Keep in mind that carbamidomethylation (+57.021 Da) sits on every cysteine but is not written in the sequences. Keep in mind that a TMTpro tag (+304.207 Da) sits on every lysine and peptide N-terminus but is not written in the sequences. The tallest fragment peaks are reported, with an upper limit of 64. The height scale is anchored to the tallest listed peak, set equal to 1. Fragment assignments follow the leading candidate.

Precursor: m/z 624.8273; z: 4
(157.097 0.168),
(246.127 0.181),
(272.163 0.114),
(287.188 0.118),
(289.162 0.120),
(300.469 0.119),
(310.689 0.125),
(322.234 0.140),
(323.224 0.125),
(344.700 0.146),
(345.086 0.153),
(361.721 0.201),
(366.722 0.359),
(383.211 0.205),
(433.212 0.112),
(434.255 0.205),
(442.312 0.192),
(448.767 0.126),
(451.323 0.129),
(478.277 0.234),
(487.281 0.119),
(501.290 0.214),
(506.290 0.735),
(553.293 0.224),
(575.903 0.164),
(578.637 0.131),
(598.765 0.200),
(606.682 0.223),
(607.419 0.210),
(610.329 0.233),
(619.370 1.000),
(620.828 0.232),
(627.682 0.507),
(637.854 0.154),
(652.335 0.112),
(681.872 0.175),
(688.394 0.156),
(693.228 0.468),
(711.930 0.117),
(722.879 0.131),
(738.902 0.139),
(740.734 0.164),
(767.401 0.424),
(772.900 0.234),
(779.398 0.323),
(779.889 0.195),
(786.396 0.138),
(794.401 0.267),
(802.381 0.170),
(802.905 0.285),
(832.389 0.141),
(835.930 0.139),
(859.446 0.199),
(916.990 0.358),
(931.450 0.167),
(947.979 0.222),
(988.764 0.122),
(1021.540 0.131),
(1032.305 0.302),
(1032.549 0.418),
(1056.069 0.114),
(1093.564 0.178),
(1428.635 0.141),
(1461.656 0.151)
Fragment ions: 607.419 -> y2 +KR; 361.721 -> y3++ +D; 501.290 -> y6++ +AAH; 637.854 -> y8++ +CI; 802.905 -> y11++ +ENS; 859.446 -> y12++ +I; 506.290 -> b2 +NS; 619.370 -> b3 +L; 779.398 -> b4 +C; 1021.540 -> b6 +IE; 794.401 -> y11-NH3++
Peptide call: NSLCIENSCIAAHDKR, near certain, 99%
Mods: only the fixed ones
Chemical formula: C91[13C]14H176N28[15N]4O33S2
Error: -2.8 ppm
Bond coverage: 9 of 15
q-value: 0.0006
Protein's organism: Homo sapiens
Neutral mass: 2495.280 Da
Residues the ladder does not order: N1-S2, N7-S8, C9-I10, A11-H13, K15-R16

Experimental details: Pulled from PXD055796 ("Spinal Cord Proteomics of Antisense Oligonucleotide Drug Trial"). The sample derives from Homo sapiens. Protease: trypsin. Instrument and fragmentation method: Orbitrap Astral, HCD.